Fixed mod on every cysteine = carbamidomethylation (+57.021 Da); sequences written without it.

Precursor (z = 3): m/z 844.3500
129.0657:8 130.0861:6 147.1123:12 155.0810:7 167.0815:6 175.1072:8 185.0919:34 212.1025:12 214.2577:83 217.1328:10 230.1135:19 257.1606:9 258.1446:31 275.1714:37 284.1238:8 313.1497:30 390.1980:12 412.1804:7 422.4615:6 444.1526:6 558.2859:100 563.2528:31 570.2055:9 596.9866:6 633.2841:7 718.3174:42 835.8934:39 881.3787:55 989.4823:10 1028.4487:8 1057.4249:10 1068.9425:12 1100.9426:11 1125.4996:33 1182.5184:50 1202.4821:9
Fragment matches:
130.09 → y1-NH3
147.11 → y1
155.08 → int(GP)
212.10 → int(ASA-H2O)
230.11 → int(ASA)
257.16 → y2-H2O
258.14 → y2-NH3
275.17 → y2
284.12 → int(PAD)
390.20 → y3
412.18 → int(PADQ)
444.15 → int(CPAD)
558.29 → y5
563.25 → y9^2
718.32 → y6
881.38 → y7
1028.45 → y8
1125.50 → y9
1182.52 → y10
1202.48 → b13
Top hit: GSTTSGCGHASAQM(ox)GPFYCPADQK [90%]
Chemical formula: C103H155N31O38S3
Theoretical neutral mass: 2530.0311 Da
Cleavages seen: 10 of 23
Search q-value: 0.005
Residues the ladder does not order: G1-Q13, P20-A21

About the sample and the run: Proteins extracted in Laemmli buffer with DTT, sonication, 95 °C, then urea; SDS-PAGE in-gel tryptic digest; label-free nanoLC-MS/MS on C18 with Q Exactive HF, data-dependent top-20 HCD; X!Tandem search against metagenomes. Experimental condition: organism: microbial mat metagenome (Epsilon- and Gammaproteobacteria); material: filamentous microbial biofilm; setting: shallow-water marine gas vent, about 3 m depth; extract: total protein, Laemmli buffer and urea, in-gel trypsin digest; method: label-free nanoLC-MS/MS, C18, Q Exactive HF, data-dependent acquisition. enzyme=trypsin.